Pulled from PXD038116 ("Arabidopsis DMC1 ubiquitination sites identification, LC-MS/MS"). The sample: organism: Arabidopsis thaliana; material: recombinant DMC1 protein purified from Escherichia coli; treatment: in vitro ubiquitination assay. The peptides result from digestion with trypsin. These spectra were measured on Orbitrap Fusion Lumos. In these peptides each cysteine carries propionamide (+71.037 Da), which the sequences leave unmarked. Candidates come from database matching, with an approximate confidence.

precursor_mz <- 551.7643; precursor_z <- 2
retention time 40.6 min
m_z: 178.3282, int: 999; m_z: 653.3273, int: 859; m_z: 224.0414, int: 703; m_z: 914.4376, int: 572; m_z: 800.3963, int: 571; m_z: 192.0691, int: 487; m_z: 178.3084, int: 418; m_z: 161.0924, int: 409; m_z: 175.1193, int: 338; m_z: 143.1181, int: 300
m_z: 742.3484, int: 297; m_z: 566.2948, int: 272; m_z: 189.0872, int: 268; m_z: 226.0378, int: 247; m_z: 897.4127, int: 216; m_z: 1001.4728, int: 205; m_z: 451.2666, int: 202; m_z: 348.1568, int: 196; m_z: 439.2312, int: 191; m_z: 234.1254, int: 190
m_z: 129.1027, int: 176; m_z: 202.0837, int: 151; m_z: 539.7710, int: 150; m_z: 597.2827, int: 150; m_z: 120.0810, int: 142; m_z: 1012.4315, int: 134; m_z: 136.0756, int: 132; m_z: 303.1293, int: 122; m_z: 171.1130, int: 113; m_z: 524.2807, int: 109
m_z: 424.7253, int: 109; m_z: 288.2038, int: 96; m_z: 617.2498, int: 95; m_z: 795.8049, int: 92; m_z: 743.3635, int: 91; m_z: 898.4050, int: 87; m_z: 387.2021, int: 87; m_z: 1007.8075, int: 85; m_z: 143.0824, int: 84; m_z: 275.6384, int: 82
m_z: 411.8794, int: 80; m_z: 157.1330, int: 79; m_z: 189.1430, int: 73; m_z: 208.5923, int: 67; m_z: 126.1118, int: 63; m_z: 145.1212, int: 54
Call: TSNYAVEYR
Reliability: very high, 99%
Error: +4.5 ppm
Explained intensity: 29%
Bonds covered: 5 of 8
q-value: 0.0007
Measured neutral mass: 1101.514 Da
Order taken from the database: Y4-A5, V6-Y8
Peaks accounted for: {"175.1193": "y1", "566.2948": "y4", "800.3963": "y6", "914.4376": "y7", "1001.4728": "y8", "189.0872": "b2", "303.1293": "b3", "897.4127": "y7-NH3", "161.0924": "a2", "136.0756": "Y immonium"}